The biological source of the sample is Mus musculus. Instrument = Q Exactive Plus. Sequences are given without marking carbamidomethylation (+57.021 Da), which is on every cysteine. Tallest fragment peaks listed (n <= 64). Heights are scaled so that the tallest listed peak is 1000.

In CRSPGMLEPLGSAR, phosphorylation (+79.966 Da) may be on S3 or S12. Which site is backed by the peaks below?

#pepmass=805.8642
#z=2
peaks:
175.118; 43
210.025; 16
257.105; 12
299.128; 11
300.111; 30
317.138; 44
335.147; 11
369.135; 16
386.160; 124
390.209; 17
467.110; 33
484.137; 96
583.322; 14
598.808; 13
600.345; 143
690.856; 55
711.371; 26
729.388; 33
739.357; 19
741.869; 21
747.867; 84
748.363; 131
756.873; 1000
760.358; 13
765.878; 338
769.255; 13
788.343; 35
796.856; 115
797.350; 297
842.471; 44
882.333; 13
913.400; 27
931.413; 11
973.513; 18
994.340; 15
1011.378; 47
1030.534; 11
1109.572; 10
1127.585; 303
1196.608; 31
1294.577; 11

S3 accounts for b3 at 484.137, y6 at 600.345 and y11 at 1127.585, which S12 cannot do. S3 carries the modification: CRS[Phospho]PGMLEPLGSAR.

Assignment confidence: firm, 99%
Peak assignments: p-H3PO4++ at 756.873 | y11 at 1127.585 | p-NH3++ at 797.350 | y6 at 600.345 | b3-H3PO4 at 386.160 | p-H2O++ at 796.856 | b3 at 484.137 | b8 at 1011.378 | b2 at 317.138 | y8 at 842.471 | y1 at 175.118 | b3-NH3 at 467.110 | y7 at 729.388 | y12-H3PO4 at 1196.608 | b2-NH3 at 300.111 | b8-H3PO4 at 913.400 | y7-H2O at 711.371 | y9 at 973.513 | y4 at 390.209 | y6-NH3 at 583.322 | y12-H3PO4++ at 598.808 | b6 at 769.255 | b7 at 882.333 | y12 at 1294.577 | b2-H2O at 299.128 | y10 at 1030.534 | y11-H2O at 1109.572